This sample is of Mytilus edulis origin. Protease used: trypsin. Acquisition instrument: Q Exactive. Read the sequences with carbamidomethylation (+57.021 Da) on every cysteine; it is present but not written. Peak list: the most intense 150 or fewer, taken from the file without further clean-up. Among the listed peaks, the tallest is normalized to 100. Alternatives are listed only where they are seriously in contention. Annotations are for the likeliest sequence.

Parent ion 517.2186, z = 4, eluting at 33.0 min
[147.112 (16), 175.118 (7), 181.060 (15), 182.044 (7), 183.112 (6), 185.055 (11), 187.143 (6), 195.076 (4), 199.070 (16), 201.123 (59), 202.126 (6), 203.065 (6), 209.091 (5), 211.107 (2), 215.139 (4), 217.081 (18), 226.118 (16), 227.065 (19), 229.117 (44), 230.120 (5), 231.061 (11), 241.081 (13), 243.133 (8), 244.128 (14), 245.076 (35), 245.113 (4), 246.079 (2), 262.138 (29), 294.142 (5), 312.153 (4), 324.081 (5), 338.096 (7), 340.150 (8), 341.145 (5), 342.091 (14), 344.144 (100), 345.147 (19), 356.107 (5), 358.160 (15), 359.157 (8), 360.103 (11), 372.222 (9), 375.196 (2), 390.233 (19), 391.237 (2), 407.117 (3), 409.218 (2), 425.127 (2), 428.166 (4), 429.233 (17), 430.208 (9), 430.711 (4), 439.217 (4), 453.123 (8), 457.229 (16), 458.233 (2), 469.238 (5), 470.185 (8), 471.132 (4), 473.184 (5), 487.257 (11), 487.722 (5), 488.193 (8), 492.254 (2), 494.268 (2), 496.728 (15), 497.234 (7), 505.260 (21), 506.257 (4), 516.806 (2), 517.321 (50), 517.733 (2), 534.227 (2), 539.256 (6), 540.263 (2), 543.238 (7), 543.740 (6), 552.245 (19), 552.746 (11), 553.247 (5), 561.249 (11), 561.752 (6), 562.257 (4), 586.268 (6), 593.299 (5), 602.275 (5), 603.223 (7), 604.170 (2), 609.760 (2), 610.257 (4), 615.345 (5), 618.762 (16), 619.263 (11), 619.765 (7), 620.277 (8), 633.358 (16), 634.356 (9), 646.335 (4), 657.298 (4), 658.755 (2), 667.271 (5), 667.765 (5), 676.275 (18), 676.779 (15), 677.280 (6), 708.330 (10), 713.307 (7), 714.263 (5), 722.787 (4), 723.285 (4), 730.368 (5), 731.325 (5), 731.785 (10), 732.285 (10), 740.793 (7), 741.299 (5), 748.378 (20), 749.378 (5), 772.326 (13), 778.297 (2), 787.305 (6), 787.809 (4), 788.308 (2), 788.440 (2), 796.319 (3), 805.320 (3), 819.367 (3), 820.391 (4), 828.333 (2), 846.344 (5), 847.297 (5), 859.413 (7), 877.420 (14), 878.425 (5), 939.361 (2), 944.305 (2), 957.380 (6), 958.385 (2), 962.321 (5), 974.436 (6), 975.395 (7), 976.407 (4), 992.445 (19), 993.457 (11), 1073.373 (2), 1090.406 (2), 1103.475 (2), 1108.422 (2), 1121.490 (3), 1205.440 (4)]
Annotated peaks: y(1) (147.112), y(2) (262.138), y(3) (390.233), y(4) (505.260), y(5) (633.358), y(6) (748.378), y(7) (877.420), y(7)(2+) (439.217), y(8) (992.445), y(8)(2+) (496.728), y(9) (1121.490), y(9)(2+) (561.249), y(10)(2+) (618.762), y(11)(2+) (676.275), y(12)(2+) (740.793), y(13)(2+) (805.320), b(2) (229.117), b(3) (344.144), b(4) (457.229), b(5) (586.268), y(2)-H2O (244.128), y(2)-NH3 (245.113), y(3)-H2O (372.222), y(5)-H2O (615.345), y(6)-H2O (730.368), y(7)-H2O (859.413), y(7)-H2O(2+) (430.208), y(8)-H2O (974.436), y(8)-H2O(2+) (487.722), y(9)-H2O (1103.475), y(9)-H2O(2+) (552.245), y(10)-H2O(2+) (609.760), y(11)-H2O(2+) (667.271), y(12)-H2O(2+) (731.785), y(13)-H2O(2+) (796.319), b(2)-H2O (211.107), a(2) (201.123), a(4) (429.233), DD-CO internal (203.065), LE-CO internal (215.139), ED-CO internal (217.081), ED-H2O internal (227.065), DD internal (231.061), LE internal (243.133), ED internal (245.076), EDL-H2O internal (340.150), EDD-H2O internal (342.091), EDL internal (358.160), DKD internal (359.157), EDD internal (360.103), DEDK internal (488.193), a(2) 13C (202.126), b(2) 13C (230.120), ED internal 13C (246.079), b(3) 13C (345.147), y(3) 13C (391.237), y(7)-H2O(2+) 13C (430.711), b(4) 13C (458.233), y(8)(2+) 13C (497.234), y(9)-H2O(2+) 13C (552.746), y(9)-H2O(2+) 13C2 (553.247), y(9)(2+) 13C (561.752), y(9)(2+) 13C2 (562.257), y(10)(2+) 13C (619.263), y(10)(2+) 13C2 (619.765), y(5) 13C (634.356), y(11)(2+) 13C (676.779), y(11)(2+) 13C2 (677.280), y(12)-H2O(2+) 13C (732.285), y(12)(2+) 13C (741.299), y(6) 13C (749.378), y(7) 13C (878.425), y(8) 13C (993.457)
Proposed peptide: VEDLEEDDEDEDKDKDK
Conf.: 99%
Alternatives: none close
PTMs: none
Elemental formula: C82H128N20O42
Mass error: -2.0 ppm
Explained intensity: 67%
Bonds covered: 15 of 16
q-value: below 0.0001
Protein: HSP90A (MEDL_57432, A0A8S3UNI6)
Neutral mass: 2064.845 Da
Order not fixed by the main ion series: V1-E2